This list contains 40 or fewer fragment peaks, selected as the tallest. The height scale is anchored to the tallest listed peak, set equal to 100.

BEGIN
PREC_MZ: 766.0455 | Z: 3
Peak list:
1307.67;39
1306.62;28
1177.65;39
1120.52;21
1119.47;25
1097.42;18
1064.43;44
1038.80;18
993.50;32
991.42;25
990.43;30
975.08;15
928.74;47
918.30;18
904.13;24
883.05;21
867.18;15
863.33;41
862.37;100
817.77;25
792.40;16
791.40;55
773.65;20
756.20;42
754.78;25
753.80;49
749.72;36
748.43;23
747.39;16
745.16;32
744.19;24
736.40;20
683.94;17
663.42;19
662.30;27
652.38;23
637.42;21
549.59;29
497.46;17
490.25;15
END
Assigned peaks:
- 662.30: y(6)+
- 791.40: y(7)+ +E
- 862.37: y(8)+ +A
- 990.43: y(9)+ +K
- 1119.47: y(10)+ +E
- 652.38: y(12)++ +AI
- 904.13: y(16)++
- 490.25: b(4)+
- 637.42: b(5)+ +F
- 736.40: b(6)+ +V
- 993.50: b(8)+ +QE
- 497.46: b(8)++
- 1064.43: b(9)+ +A
- 1177.65: b(10)+ +I
- 1306.62: b(11)+ +E
- 753.80: b(13)++ +KA
- 817.77: b(14)++ +E
- 918.30: b(16)++ +AE
- 792.40: y(7)+ 13C
- 863.33: y(8)+ 13C
- 1120.52: y(10)+ 13C
Matches:
#1 ARFDFVQEAIEKAEAETGER	99%
PTMs: none | Formula: C99H154N28O35 | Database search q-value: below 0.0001 | Order not shown by the fragments: A1-D4, Q7-E8, A15-E16, T17-R20

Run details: The study's record names Bathymodiolus thermophilus and Bathymodiolus azoricus. Sample conditions: material: gill tissue. The sample was digested using trypsin. Fragments were measured at unit resolution, so match them within 0.5 m/z.